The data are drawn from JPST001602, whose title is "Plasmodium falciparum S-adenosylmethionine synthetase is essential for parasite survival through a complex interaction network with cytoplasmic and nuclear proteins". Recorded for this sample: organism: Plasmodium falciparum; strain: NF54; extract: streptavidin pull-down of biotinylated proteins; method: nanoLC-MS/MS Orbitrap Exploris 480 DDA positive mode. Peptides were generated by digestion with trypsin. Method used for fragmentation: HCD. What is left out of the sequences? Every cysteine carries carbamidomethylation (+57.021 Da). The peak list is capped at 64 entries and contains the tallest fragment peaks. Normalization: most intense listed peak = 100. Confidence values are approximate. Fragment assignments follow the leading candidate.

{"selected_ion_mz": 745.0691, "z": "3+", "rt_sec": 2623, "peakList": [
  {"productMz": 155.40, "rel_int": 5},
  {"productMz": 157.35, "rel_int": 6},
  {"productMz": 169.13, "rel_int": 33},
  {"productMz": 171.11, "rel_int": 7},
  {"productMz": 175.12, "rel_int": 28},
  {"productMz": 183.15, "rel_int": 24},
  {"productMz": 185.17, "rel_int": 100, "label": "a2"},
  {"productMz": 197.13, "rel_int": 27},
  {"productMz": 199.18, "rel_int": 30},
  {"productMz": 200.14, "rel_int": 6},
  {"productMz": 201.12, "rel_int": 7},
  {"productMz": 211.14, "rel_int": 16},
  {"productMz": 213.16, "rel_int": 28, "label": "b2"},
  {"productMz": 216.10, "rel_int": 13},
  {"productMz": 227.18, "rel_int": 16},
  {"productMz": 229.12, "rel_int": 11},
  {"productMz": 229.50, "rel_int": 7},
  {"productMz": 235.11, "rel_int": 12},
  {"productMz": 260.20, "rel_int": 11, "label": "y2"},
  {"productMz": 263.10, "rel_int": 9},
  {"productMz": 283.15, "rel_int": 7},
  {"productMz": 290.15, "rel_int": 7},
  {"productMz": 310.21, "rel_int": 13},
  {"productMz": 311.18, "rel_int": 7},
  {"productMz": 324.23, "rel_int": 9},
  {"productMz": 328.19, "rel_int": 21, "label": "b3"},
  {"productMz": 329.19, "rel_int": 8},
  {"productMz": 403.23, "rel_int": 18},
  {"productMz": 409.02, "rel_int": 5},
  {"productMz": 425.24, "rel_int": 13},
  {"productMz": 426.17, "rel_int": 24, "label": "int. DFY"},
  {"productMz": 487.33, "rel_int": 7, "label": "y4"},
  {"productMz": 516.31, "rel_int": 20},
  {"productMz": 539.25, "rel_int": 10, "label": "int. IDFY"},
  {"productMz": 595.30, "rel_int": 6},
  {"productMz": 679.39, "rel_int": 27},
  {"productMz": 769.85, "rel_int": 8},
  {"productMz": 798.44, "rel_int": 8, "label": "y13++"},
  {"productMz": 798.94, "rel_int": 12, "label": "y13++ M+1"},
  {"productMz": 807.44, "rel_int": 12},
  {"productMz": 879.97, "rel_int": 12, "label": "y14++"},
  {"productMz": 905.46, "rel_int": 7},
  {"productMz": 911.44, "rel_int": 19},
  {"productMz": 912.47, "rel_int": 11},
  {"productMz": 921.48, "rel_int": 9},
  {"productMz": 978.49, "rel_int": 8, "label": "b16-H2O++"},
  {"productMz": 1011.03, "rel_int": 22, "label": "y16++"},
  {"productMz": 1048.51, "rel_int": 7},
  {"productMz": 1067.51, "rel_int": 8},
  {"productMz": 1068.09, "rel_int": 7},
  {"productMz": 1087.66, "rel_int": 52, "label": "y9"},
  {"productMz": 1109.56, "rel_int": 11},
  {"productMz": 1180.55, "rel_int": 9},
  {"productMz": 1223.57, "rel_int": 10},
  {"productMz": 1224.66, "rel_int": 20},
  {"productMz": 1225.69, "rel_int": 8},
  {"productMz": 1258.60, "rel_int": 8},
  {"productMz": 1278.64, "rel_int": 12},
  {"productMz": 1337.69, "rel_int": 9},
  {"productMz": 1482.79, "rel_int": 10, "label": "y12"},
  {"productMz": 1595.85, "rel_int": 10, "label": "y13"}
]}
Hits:
- VIDFYIEEHPLNLYNLLK | 0.90
Calculated mass: 2232.1831 Da | Share of listed intensity explained: 37% | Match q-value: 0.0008